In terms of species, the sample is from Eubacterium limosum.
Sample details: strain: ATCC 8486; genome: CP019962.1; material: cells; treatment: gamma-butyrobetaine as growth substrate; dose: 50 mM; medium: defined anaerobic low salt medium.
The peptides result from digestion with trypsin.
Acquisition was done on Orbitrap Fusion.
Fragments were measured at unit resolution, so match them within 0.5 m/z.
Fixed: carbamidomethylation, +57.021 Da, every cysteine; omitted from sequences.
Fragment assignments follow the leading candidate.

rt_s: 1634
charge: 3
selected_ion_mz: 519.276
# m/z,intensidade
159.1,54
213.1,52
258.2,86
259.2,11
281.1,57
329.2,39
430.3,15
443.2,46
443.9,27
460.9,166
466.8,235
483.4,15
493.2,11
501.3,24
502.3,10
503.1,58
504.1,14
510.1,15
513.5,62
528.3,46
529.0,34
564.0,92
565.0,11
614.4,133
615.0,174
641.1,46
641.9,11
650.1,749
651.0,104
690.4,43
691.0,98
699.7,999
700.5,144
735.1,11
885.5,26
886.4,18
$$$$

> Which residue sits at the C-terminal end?
That is lysine (K).

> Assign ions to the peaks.
  885.5 y7
  443.2 y7 2+
  528.3 y9 2+ +GL
  564.0 y10 2+ +A
  614.4 y11 2+ +T
  650.1 y12 2+ +A
  699.7 y13 2+ +V
  466.8 y13 3+
  159.1 b2 +SA
  258.2 b3 +V
  329.2 b4 +A
  501.3 b6 +TA
  690.4 y13-H2O 2+
  460.9 y13-H2O 3+ or y13-NH3 3+
  502.3 b6 isotope
  886.4 y7 isotope

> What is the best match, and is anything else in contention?
* SAVATAGLPEEVHFK (confidence 99%)

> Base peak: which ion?
It is y13 2+ at m/z 699.7: the last 13 residues (VATAGLPEEVHFK), charge 2+.

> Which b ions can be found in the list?
b2, b3, b4 and b6.

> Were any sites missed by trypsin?
No missed cleavages.

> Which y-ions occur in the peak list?
y7, y9, y10, y11, y12 and y13.